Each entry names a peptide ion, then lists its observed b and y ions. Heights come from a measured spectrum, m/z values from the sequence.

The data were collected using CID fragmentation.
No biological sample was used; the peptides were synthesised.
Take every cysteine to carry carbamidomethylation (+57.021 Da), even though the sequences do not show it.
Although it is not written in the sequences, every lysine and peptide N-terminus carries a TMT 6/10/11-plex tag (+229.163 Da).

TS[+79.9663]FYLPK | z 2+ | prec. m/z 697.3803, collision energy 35
331.2179 8 b1
376.2757 9 y1
473.3285 100 y2
498.2162 8 b2
586.4125 25 y3
645.2847 3 b3
749.4759 22 y4
808.3480 21 b4
896.5443 46 y5
921.4321 50 b5
1063.5427 2 y6

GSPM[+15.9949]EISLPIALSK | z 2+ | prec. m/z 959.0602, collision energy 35
287.1917 2 b1
374.2237 15 b2
376.2757 11 y1
463.3078 22 y2
576.3918 13 y3
618.3119 2 b4
647.4290 21 y4
747.3544 15 b5
760.5130 3 y5
857.5658 100 y6
860.4385 20 b6
947.4705 5 b7
970.6498 12 y7
1057.6819 41 y8
1060.5546 33 b8
1157.6074 2 b9
1170.7659 21 y9
1270.6914 9 b10
1299.8085 5 y10
1341.7285 7 b11
1454.8126 10 b12
1541.8446 5 b13
1543.8967 15 y12
1630.9287 3 y13

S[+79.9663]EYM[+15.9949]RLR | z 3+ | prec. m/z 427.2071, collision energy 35
175.1190 14 y1
222.6557 5 y3(2+)
288.2030 7 y2
296.1734 10 y4(2+)
377.7051 100 y5(2+)
397.1686 20 b1
442.2263 20 y6(2+)
444.3041 1 y3
496.7091 10 b5(2+)
526.2112 18 b2
553.2512 14 b6(2+)
591.3395 5 y4
689.2745 7 b3